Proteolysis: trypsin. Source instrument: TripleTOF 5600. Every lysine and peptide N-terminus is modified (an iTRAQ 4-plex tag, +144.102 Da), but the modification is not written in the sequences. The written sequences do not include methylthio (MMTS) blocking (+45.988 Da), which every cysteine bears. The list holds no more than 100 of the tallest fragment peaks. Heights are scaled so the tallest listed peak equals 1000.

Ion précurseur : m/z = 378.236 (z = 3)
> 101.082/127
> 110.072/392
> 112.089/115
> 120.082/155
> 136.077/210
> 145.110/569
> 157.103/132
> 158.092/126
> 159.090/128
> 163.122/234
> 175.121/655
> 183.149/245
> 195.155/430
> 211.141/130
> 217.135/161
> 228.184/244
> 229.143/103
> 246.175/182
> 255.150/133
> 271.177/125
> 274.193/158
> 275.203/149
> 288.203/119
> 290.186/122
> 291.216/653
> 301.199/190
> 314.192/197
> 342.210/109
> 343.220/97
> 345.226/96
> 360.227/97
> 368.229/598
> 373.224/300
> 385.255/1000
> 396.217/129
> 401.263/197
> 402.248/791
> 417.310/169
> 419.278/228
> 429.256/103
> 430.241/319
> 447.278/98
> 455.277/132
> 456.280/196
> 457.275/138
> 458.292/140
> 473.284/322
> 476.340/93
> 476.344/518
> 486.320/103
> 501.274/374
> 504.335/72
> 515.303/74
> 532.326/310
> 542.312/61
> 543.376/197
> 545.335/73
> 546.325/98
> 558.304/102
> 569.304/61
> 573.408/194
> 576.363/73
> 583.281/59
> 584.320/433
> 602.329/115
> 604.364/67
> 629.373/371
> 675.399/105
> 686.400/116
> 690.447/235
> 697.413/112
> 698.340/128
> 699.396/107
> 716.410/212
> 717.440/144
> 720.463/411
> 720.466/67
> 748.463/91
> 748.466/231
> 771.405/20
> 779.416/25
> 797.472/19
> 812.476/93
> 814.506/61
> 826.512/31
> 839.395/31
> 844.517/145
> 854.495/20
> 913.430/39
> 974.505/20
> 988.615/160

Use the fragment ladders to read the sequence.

The precursor sits at m/z 378.236 with charge 3+, so the neutral mass is 1131.686 Da.

y-ion series, C-terminus onward, starting at 19.018 (water plus a proton):
y1 175.121: +156.103 = R
y2 288.203: +113.082 = L/I
y3 385.255: +97.052 = P
y4 532.326: +147.071 = F
y5 629.373: +97.047 = P
y6 716.410: +87.037 = S
Remainder from the last y ion to MH+: 416.28 = K(+144.10) with the terminal +144.10

b series (read from the N-terminus; start 1.007, a proton):
b1 417.310: +416.303 = K(+144.10) with the terminal +144.10
b2 504.335: +87.025 = S
b4 748.463: +244.128 = a gap that could be F + P, or L/I + M
MH+ minus water minus the last b ion: 366.22 = residues left unassigned

KSPFPIR matches; calculated mass 1131.701 Da. Telling L from I takes more than these masses.

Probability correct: 99%
Labelled peaks:
112.089,imm. R-17
120.082,imm. F
145.110,whole tag
158.092,y1-17
175.121,y1
271.177,y2-17
288.203,y2
301.199,b3(2+)
368.229,y3-17
385.255,y3
417.310,b1
476.344,a2
486.320,b2-18
504.335,b2
515.303,y4-17
532.326,y4
629.373,y5
699.396,y6-17
716.410,y6
720.466,a4
748.463,b4